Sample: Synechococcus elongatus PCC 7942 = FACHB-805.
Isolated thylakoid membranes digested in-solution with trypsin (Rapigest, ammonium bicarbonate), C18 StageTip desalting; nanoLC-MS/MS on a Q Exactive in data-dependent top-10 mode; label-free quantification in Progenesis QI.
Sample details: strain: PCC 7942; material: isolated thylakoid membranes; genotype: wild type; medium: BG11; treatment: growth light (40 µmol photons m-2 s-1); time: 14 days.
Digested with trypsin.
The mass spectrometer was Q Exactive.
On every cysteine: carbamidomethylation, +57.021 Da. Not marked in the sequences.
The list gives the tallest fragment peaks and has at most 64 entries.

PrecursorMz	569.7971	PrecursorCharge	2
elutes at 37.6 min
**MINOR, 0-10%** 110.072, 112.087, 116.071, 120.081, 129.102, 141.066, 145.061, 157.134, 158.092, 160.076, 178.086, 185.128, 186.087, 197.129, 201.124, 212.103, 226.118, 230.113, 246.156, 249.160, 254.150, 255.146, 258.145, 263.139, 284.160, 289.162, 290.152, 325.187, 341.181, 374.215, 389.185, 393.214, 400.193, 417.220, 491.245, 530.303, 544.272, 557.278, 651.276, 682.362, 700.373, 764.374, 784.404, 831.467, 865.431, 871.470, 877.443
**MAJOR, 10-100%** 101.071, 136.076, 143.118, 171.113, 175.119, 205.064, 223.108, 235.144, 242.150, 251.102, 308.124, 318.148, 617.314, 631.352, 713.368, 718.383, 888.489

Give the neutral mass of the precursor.
Taking the proton mass 1.00728 off the m/z and then multiplying by 2 gives 1137.580 Da.

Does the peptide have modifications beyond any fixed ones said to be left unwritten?
Modifications to report: none.

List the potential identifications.
SYGISTLQGGR [0.99]

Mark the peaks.
a2 at 223.108; y7 at 718.383; y9 at 888.489; imm. Y at 136.076; b3 at 308.124; b2 at 251.102; int GI-CO at 143.118; imm. Q at 101.071; int LQ at 242.150; y6 at 631.352; int GI at 171.113; y1 at 175.119; y4 at 417.220; y5 at 530.303; y3 at 289.162; y8 at 831.467; y1-NH3 at 158.092; y4-NH3 at 400.193; int QG at 186.087; int GIS at 258.145; y7-H2O at 700.373; imm. R-NH3 at 112.087; y9-NH3 at 871.470; int IS at 201.124

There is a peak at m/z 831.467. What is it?
m/z 831.467 is assigned as y8, that is, the last 8 residues (ISTLQGGR), charge 1+.

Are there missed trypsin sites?
No missed cleavages.

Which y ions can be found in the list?
y1, y3, y4, y5, y6, y7, y8 and y9.

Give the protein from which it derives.
DUF3370 domain-containing protein (Synpcc7942_1604, Q31MT5), residues 287 to 297; number of other genes with the same peptide: 1.